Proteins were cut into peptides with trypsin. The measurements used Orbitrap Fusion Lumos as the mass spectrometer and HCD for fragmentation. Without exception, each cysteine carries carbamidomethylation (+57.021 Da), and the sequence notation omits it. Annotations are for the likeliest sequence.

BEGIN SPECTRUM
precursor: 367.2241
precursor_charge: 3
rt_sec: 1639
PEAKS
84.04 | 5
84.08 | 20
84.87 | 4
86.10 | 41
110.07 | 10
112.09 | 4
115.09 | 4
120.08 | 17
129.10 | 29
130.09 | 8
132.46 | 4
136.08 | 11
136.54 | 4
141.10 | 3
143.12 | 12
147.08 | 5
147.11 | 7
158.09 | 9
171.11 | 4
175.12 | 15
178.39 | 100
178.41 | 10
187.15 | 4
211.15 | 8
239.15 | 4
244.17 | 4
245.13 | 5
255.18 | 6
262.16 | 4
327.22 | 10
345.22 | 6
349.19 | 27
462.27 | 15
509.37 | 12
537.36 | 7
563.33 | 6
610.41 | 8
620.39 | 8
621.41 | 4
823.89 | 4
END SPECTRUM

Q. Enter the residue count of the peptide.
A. Residues: 10.

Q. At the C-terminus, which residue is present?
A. Arginine, R.

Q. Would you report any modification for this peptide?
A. No.

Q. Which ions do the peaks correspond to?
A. y1 +R (175.12); y2 +S (262.16); y3 +S (349.19); y4 +L (462.27); y5 +T (563.33); b2 +AV (171.11); b3 +R (327.22); b5 +PL (537.36); y1-NH3 (158.09); y2-NH3 (245.13); b6-H2O (620.39); a2 (143.12); a5 (509.37); imm L/I (86.10); imm R-NH3 (112.09)

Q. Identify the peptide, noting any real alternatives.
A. AVRPLTLSSR
Confidence: 99%
Close rivals: none found

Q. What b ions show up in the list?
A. b2, b3 and b5.

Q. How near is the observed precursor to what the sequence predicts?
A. By calculation the m/z is 367.2243, which means an error of -0.4 ppm.

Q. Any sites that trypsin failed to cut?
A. The peptide contains none.

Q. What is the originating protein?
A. Kallikrein-11 (KLK11, Q9UBX7), residues 157 to 166.